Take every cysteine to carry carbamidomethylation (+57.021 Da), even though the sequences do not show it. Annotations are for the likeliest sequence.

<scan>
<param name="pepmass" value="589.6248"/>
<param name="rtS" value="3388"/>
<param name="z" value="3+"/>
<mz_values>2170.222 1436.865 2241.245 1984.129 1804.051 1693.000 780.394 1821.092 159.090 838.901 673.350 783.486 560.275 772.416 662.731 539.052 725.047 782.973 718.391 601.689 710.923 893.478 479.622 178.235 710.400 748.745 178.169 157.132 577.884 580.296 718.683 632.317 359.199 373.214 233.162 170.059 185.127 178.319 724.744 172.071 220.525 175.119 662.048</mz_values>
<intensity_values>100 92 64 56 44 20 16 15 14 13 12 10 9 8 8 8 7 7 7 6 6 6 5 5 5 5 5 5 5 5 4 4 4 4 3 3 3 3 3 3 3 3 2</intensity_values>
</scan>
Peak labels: {"y3": 359.199, "y5": 560.275, "y6": 673.350, "y7": 772.416, "y12^2": 632.317}
Top candidate: FQDLGAAYEVLSNPDK 90%
Modified residues: none; Formula: C79H119N19O27; Calculated mass: 1765.8523 Da; Precursor error: +0.2 ppm; Bonds covered: 5 of 15; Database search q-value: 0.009; Source protein: DnaJ homolog shv (shv, Q9VPQ2); Residues: 67-82; Observed mass: 1765.853 Da; Residues the ladder does not order: F1-L4, G5-E9, S12-N13, P14-K16

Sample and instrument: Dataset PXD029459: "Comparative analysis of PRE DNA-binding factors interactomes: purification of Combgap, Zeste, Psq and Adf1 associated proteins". The specimen is from Drosophila melanogaster. S2 nuclear extract immunoprecipitated with antibody-coupled protein A Sepharose, SDS elution, TCA precipitation, SDC reduction/alkylation, trypsin digestion, SDB-RPS StageTip cleanup; nanoLC C18 reverse phase, Orbitrap Fusion Lumos, DDA with HCD. Sample details: strain: S2 cells; material: nuclear extract; extract: immunoprecipitation eluate. The proteins had been digested by trypsin. Run on Orbitrap Fusion Lumos.